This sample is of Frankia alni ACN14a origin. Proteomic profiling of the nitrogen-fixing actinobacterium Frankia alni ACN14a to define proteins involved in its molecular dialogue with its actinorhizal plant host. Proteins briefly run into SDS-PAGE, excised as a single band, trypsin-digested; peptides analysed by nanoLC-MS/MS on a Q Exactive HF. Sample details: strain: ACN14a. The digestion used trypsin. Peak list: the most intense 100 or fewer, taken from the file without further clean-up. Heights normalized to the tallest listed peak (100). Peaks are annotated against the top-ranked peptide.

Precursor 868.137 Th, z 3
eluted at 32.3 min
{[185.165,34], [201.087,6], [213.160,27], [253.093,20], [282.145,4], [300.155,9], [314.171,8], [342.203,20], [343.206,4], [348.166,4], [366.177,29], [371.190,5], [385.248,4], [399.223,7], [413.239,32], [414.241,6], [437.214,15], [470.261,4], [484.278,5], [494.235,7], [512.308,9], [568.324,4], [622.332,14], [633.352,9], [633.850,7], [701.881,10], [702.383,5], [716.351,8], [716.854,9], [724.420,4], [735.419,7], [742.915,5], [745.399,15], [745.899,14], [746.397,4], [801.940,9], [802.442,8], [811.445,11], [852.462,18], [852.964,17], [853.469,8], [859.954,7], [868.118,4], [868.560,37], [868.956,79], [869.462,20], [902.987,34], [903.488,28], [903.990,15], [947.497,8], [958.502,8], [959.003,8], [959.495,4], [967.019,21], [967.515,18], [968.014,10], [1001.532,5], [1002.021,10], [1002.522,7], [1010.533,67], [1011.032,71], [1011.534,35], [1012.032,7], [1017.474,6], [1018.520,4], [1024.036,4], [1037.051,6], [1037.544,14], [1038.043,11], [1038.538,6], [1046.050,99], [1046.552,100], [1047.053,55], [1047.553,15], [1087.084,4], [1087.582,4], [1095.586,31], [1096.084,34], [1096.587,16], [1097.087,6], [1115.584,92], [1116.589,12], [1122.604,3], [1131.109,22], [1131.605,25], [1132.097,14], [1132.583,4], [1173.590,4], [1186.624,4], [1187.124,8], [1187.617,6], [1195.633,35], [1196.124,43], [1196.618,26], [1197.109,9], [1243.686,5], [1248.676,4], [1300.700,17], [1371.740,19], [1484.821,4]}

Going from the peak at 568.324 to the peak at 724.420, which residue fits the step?
The gap equals 156.096 and corresponds to arginine (R), which has a residue mass of 156.101.

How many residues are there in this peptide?
It has 24 residues.

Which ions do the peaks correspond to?
568.324 is y5+, 724.420 is y6+ +R, 633.352 is y11++, 701.881 is y12++ +H, 745.399 is y13++ +S, 801.940 is y14++ +I, 852.462 is y15++ +T, 902.987 is y16++ +T, 967.019 is y17++ +Q, 1010.533 is y18++ +S, 1046.050 is y19++ +A, 1095.586 is y20++ +V, 1131.109 is y21++ +A, 1195.633 is y22++ +E, 213.160 is b2+ +VI, 342.203 is b3+ +E, 413.239 is b4+ +A, 512.308 is b5+ +V, 1037.544 is y9-H2O+, 1248.676 is y11-NH3+, 958.502 is y17-NH3++, 1001.532 is y18-H2O++, 1002.021 is y18-NH3++, 1037.051 is y19-H2O++, 1186.624 is y22-H2O++, 185.165 is a2+, 385.248 is a4+, 201.087 is int. EA, 282.145 is int. EAV-H2O, 300.155 is int. EAV, 314.171 is int. IEA, 371.190 is int. EAVA, 343.206 is b3+ isotope, 414.241 is b4+ isotope, 633.850 is y11++ isotope, 702.383 is y12++ isotope, 745.899 is y13++ isotope, 746.397 is y13++ 2nd isotope, 802.442 is y14++ isotope, 852.964 is y15++ isotope, 853.469 is y15++ 2nd isotope, 903.488 is y16++ isotope, 903.990 is y16++ 2nd isotope, 959.003 is y17-NH3++ isotope, 967.515 is y17++ isotope, 968.014 is y17++ 2nd isotope, 1002.522 is y18-NH3++ isotope, 1011.032 is y18++ isotope, 1011.534 is y18++ 2nd isotope, 1012.032 is y18++ 3rd isotope, 1046.552 is y19++ isotope, 1047.053 is y19++ 2nd isotope, 1047.553 is y19++ 3rd isotope, 1096.084 is y20++ isotope, 1096.587 is y20++ 2nd isotope, 1097.087 is y20++ 3rd isotope, 1131.605 is y21++ isotope, 1132.097 is y21++ 2nd isotope, 1187.124 is y22-H2O++ isotope, 1187.617 is y22-H2O++ 2nd isotope, 1196.124 is y22++ isotope, 1196.618 is y22++ 2nd isotope

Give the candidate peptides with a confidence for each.
VIEAVASQTTISHPLTTERPQPAR [confident]

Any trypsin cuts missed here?
The peptide contains none.

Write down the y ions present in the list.
y5, y6, y11, y12, y13, y14, y15, y16, y17, y18, y19, y20, y21 and y22.